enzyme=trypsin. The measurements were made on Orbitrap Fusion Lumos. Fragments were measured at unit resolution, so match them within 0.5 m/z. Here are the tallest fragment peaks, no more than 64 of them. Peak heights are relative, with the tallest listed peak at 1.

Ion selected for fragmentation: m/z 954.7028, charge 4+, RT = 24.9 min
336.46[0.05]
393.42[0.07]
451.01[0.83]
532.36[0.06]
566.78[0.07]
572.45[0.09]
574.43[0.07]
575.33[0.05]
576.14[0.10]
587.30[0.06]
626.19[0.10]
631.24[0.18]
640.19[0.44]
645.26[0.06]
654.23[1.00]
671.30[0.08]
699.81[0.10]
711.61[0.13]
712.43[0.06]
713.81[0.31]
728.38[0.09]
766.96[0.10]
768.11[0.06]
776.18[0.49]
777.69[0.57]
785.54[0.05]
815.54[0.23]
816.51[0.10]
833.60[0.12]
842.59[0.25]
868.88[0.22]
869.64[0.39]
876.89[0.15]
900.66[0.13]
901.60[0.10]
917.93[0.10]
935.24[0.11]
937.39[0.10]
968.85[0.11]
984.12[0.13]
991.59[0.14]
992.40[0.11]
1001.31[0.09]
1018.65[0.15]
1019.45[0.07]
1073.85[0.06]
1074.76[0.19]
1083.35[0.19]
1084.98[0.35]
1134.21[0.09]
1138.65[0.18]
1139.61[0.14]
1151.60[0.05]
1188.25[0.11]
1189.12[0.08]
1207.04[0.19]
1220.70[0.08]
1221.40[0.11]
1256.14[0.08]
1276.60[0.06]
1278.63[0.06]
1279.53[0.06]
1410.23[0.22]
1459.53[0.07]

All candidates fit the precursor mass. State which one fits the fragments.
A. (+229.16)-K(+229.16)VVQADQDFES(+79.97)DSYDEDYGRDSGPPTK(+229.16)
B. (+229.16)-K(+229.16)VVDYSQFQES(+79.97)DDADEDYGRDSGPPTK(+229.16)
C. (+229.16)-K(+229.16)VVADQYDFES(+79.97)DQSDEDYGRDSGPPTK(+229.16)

Which one? B, (+229.16)-K(+229.16)VVDYSQFQES(+79.97)DDADEDYGRDSGPPTK(+229.16). The b and y ions that match come to 15 for A, 25 for B and 16 for C.

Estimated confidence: highly likely
Peaks accounted for: 336.46 = y4++, 393.42 = b3++, 451.01 = b4++, 532.36 = b5++, 572.45 = y9++, 574.43 = y3, 576.14 = b6++, 587.30 = b1, 640.19 = b7++, 671.30 = y4, 713.81 = b8++, 728.38 = y5, 776.18 = y12++, 777.69 = b9++, 785.54 = b3, 815.54 = y6, 816.51 = y6 iso1, 833.60 = y13++, 868.88 = y14++, 900.66 = b4, 984.12 = y16++, 991.59 = b13-H3PO4++, 1001.31 = b21+++, 1018.65 = y17-H3PO4++, 1084.98 = b15-H3PO4++, 1207.04 = b17-H3PO4++, 1220.70 = y20-H3PO4++, 1278.63 = b7